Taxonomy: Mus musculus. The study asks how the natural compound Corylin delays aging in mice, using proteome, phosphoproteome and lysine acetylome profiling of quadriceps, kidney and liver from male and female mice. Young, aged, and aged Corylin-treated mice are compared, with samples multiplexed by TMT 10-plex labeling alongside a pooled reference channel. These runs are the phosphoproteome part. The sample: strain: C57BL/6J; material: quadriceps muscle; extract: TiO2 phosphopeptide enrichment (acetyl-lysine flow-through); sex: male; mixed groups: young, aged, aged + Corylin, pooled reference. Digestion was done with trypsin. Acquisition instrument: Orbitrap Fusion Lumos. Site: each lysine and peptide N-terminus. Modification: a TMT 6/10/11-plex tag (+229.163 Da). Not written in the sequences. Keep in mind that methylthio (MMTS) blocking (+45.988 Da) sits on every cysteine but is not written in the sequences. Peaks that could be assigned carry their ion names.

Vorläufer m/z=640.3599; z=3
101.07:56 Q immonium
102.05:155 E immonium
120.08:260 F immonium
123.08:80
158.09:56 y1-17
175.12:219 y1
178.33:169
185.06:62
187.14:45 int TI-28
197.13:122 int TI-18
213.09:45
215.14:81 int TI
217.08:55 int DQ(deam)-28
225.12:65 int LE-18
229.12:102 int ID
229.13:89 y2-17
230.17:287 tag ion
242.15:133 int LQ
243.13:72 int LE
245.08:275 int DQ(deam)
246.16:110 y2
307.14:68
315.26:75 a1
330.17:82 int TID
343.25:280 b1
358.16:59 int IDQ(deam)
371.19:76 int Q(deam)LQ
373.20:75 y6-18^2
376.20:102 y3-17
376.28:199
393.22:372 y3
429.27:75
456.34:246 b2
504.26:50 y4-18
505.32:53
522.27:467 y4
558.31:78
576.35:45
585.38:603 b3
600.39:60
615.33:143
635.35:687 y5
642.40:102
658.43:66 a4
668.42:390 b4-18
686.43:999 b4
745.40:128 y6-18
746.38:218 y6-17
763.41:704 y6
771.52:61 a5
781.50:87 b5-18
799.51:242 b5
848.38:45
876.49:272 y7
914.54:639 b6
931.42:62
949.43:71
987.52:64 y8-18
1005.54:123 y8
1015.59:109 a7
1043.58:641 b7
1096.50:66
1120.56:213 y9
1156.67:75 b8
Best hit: LLETIDQ(deam)LQLEFAR (confidence 99%)
Calculated monoisotopic mass: 1918.0614 Da
Mass error: -1.9 ppm
From protein: Alpha-actinin-3 (Actn3, O88990)
Location: 516-529